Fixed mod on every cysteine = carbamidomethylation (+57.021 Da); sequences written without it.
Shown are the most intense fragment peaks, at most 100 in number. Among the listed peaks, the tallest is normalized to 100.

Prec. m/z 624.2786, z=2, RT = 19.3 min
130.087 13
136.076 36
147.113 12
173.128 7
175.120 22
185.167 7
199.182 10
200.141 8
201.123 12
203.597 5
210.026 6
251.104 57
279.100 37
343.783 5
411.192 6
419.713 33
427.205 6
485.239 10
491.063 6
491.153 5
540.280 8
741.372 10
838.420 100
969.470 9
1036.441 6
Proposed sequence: DYMPSNLHDR - very high
Modifications: none
Chemical formula: C52H78N16O18S
Bond coverage: 6 of 9
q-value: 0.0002
Order taken from the database: D1-Y2, S5-N6, H8-D9
Fragment annotation:
m/z 838.420: y7
m/z 251.104: a2
m/z 279.100: b2
m/z 136.076: Imm-Y
m/z 419.713: y7²⁺
m/z 175.120: y1
m/z 485.239: y8²⁺
m/z 741.372: y6
m/z 969.470: y8
m/z 540.280: y4
m/z 427.205: y3
m/z 411.192: y7-NH3²⁺

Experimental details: The study characterises S-adenosylmethionine synthetase (PfSAMS) of Plasmodium falciparum with a conditional knockdown and proximity-dependent biotin identification (BioID). Parasite lines expressing PfSAMS fused to GFP-BirA were biotin-labelled, and biotinylated proteins from schizonts or gametocytes were enriched on streptavidin and compared with controls to define the PfSAMS interaction network. Experimental condition: organism: Plasmodium falciparum; strain: NF54; extract: streptavidin pull-down of biotinylated proteins; method: nanoLC-MS/MS Orbitrap Exploris 480 DDA positive mode. Digestion of the proteins employed trypsin. MS/MS fragmentation: HCD.